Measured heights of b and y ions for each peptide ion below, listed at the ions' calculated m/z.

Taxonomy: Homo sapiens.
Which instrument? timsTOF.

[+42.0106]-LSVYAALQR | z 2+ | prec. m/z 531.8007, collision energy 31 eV
243.134,2114 [b2]
303.178,956 [y2]
342.202,1341 [b3]
416.262,2132 [y3]
487.299,3806 [y4]
505.266,1562 [b4]
558.336,4780 [y5]
576.303,515 [b5]
721.399,9999 [y6]
760.424,1177 [b7]
820.468,5185 [y7]
907.500,2610 [y8]

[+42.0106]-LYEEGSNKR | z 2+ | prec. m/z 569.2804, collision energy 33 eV
319.165,7245 [b2]
417.257,6147 [y3]
448.208,7797 [b3]
504.289,7524 [y4]
561.310,9999 [y5]
690.353,6327 [y6]
819.396,6147 [y7]
982.459,9540 [y8]

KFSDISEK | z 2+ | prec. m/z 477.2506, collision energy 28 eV
276.155,9955 [y2]
476.271,6650 [y4]
478.230,9999 [b4]
591.298,2217 [y5]
678.330,2624 [y6]
678.346,1900 [b6]
807.388,3076 [b7]
825.399,2217 [y7]

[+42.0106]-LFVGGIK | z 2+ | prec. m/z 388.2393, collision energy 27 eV
260.197,3545 [y2]
303.170,5766 [b2]
317.218,4179 [y3]
374.240,8520 [y4]
473.308,7460 [y5]
516.282,5449 [b5]
620.377,9999 [y6]

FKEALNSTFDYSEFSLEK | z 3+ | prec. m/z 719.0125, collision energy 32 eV
783.852,9999 [y13^2]
840.383,3613 [b14^2]
840.394,5937 [y14^2]
891.457,3354 [b8]
940.433,8319 [y16^2]
940.441,5034 [b16^2]
1264.573,3872 [y10]

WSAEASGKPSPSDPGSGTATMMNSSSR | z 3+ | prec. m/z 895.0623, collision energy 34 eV
436.215,1765 [y4]
474.198,2059 [b4]
550.258,5825 [y5]
650.794,5766 [b13^2]
681.298,4294 [y6]
692.303,5410 [y14^2]
771.347,5234 [b16^2]
812.339,4294 [y7]
817.384,4470 [b8]
841.859,3059 [y17^2]
913.387,4882 [y8]
914.437,2942 [b9]
984.424,2293 [y9]
1067.464,3471 [b22^2]
1069.976,8998 [y22^2]
1105.494,9999 [y23^2]
1142.493,2942 [y11]
1286.546,1941 [y13]
1300.580,1999 [b13]

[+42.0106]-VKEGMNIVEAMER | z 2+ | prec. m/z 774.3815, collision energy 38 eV
270.181,6762 [b2]
304.162,5000 [y2]
399.224,3181 [b3]
435.202,2386 [y3]
456.245,4602 [b4]
506.239,6420 [y4]
587.286,4033 [b5]
635.282,9999 [y5]
701.329,3181 [b6]
734.350,3921 [y6]
814.413,6191 [b7]
847.434,6645 [y7]
913.481,3921 [b8]
961.477,6420 [y8]
1042.524,4489 [b9]
1092.518,1477 [y9]
1149.539,4829 [y10]
1244.601,2159 [b11]
1278.582,3296 [y11]
1373.644,1988 [b12]